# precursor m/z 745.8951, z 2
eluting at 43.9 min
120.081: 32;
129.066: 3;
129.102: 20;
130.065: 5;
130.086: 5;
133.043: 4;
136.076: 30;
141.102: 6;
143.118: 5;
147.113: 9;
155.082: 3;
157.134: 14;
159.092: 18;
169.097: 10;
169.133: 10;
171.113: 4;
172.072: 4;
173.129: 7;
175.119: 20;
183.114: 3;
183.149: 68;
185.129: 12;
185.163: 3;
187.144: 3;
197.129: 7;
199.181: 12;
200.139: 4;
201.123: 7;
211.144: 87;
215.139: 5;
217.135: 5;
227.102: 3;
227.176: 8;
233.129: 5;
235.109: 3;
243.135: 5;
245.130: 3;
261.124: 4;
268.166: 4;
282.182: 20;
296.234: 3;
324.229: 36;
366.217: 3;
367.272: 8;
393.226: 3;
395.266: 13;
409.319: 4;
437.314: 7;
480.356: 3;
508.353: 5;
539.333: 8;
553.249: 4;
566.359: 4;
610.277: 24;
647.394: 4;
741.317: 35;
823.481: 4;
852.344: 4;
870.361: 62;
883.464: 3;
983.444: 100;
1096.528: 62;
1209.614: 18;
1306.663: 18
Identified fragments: none
Possible sequences: unknown
Neutral mass: 1489.776 Da

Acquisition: For digestion, trypsin was used. The mass spectrometer used was Q Exactive HF, with HCD as the fragmentation method.